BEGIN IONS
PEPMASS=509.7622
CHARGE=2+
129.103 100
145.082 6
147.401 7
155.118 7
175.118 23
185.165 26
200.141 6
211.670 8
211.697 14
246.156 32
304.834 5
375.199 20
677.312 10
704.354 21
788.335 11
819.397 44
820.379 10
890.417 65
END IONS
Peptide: KADTLDEAR
Probability correct: 99%
PTMs: none | Calculated mass: 1017.5091 Da | Precursor error: +0.7 ppm | Explained intensity: 51% | Backbone bonds with an ion: 6 of 8 | Protein match: Pyrimidine-nucleoside phosphorylase (pdp, P39142) | Taxon: Bacillus subtilis | Precursor neutral mass: 1017.510 Da | Stretches of unproven order: T4-D6
Marked peaks: y1+ at 175.118, b2+ at 200.141, y2+ at 246.156, y3+ at 375.199, y6+ at 704.354, y7+ at 819.397, y8+ at 890.417

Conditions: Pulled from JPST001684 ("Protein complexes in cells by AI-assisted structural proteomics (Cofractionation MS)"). Species of origin: Bacillus subtilis subsp. subtilis str. 168. The study maps protein–protein interactions in Bacillus subtilis by combining in-cell crosslinking MS, co-fractionation MS and AlphaFold-Multimer structure prediction. In this co-fractionation dataset, lysates of cells crosslinked in vivo with DSSO and of untreated cells (three replicates each) were separated by size exclusion chromatography and fractions analysed by label-free LC-MS/MS to compare co-elution profiles. Experimental condition: strain: 168. Peptides were produced with trypsin as the protease. The instrument was Q Exactive.